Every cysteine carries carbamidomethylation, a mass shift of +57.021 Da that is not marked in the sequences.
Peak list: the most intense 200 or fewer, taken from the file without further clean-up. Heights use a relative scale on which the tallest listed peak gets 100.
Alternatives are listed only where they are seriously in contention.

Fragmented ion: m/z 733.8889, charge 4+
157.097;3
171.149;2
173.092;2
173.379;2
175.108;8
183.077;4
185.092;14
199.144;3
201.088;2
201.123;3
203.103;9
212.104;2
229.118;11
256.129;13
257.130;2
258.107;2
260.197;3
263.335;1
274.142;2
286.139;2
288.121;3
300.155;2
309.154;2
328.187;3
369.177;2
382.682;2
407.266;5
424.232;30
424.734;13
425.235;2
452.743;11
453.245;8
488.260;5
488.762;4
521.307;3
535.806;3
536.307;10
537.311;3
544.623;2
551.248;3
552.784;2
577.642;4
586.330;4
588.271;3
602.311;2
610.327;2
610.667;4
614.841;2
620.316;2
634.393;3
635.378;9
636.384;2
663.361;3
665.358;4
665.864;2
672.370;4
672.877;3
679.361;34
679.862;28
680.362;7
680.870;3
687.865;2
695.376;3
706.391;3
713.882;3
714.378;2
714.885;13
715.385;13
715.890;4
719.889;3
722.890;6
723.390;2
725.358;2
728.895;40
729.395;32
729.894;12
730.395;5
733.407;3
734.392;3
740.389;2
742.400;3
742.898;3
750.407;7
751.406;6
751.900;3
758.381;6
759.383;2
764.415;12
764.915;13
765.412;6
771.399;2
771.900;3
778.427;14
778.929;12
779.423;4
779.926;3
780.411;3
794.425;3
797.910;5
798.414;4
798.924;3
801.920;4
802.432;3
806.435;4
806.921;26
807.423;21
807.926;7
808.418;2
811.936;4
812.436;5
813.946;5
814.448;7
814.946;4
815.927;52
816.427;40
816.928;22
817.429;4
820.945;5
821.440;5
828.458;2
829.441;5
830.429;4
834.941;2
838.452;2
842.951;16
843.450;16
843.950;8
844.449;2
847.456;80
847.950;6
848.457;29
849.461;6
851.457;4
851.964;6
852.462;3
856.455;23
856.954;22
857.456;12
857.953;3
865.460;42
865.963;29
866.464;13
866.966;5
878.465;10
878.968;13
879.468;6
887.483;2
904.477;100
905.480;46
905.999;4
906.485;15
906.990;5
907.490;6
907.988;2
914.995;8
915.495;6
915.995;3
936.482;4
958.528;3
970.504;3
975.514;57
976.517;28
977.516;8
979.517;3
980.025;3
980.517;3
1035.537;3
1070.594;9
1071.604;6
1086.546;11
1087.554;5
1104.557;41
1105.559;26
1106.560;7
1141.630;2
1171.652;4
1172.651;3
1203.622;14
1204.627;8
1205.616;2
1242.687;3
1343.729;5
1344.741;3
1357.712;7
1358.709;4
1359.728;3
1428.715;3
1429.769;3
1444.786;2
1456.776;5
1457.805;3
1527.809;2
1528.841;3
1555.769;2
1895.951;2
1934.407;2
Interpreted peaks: y2 at 260.197 | y3 at 407.266 | y4 at 536.307 | y5 at 635.378 | y6 at 750.407 | y7 at 847.456 | y7^2+ at 424.232 | y8 at 904.477 | y8^2+ at 452.743 | y9 at 975.514 | y9^2+ at 488.260 | y10 at 1104.557 | y10^2+ at 552.784 | y11 at 1203.622 | y11^2+ at 602.311 | b2 at 203.103 | b3 at 274.142 | b7 at 695.376 | b13 at 1343.729 | b13^2+ at 672.370 | b14 at 1444.786 | b14^2+ at 722.890 | b16^2+ at 815.927 | b17^2+ at 865.460 | b18^2+ at 914.995 | b19^2+ at 979.517 | y7-H2O at 829.441 | y7-NH3 at 830.429 | y10-H2O at 1086.546 | y16-H2O^2+ at 842.951 | b2-H2O at 185.092 | b3-H2O at 256.129 | b13-H2O^2+ at 663.361 | b14-H2O^2+ at 713.882 | b15-H2O^2+ at 742.400 | b16-H2O^2+ at 806.921 | b17-H2O^2+ at 856.455 | b19-H2O^2+ at 970.504 | a2 at 175.108 | VV-CO internal at 171.149 | TA internal at 173.092 | EA-H2O internal at 183.077 | VV internal at 199.144 | EA internal at 201.088 | EV-CO internal at 201.123 | PN internal at 212.104 | EV internal at 229.118 | EAG internal at 258.107 | GEV internal at 286.139 | TGE internal at 288.121 | VEA internal at 300.155 | PPN internal at 309.154 | EVV internal at 328.187 | GPDV internal at 369.177 | PPNLV internal at 521.307 | PDVEF internal at 588.271 | PPNLVL internal at 634.393 | b3-H2O iso1 at 257.130 | y7^2+ iso1 at 424.734 | y7^2+ iso2 at 425.235 | y8^2+ iso1 at 453.245 | y9^2+ iso1 at 488.762 | y4 iso1 at 537.311 | y5 iso1 at 636.384 | b13^2+ iso1 at 672.877 | b14-H2O^2+ iso1 at 714.378 | b14^2+ iso1 at 723.390 | b15-H2O^2+ iso1 at 742.898 | y6 iso1 at 751.406 | b16-H2O^2+ iso1 at 807.423 | b16-H2O^2+ iso2 at 807.926 | b16^2+ iso1 at 816.427 | b16^2+ iso2 at 816.928 | b16^2+ iso3 at 817.429 | y16-H2O^2+ iso1 at 843.450 | y16-H2O^2+ iso2 at 843.950 | y16-H2O^2+ iso3 at 844.449 | y7 iso1 at 848.457 | y7 iso2 at 849.461 | b17-H2O^2+ iso1 at 856.954 | b17-H2O^2+ iso2 at 857.456 | b17-H2O^2+ iso3 at 857.953 | b17^2+ iso1 at 865.963 | b17^2+ iso2 at 866.464 | b17^2+ iso3 at 866.966 | y8 iso1 at 905.480 | y8 iso2 at 906.485 | y8 iso3 at 907.490 | b18^2+ iso1 at 915.495 | b18^2+ iso2 at 915.995 | y9 iso1 at 976.517 | y9 iso2 at 977.516 | b19^2+ iso1 at 980.025 | y10-H2O iso1 at 1087.554 | y10 iso1 at 1105.559 | y10 iso2 at 1106.560 | y11 iso1 at 1204.627 | b13 iso1 at 1344.741
Match: TTAPPNLVLGHEITGEVVEAGPDVEFIK
Posterior probability: 0.99
Mods: none
Mass error: +1.2 ppm
Backbone bonds with an ion: 16 of 27
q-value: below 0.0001
Source protein: Glutathione-independent formaldehyde dehydrogenase (fdhA, A0A0D8FW21)
Location: 67-94
Protein's organism: Ferrimicrobium acidiphilum
Order not shown by the fragments: P4-L7, V8-I13, G15-E16, I27-K28

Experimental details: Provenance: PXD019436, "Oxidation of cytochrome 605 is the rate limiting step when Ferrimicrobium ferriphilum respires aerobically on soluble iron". Organism: Ferrimicrobium acidiphilum DSM 19497. Recorded for this sample: strain: DSM 19497; material: cells. Protease: trypsin. Acquisition: HCD on Orbitrap Fusion.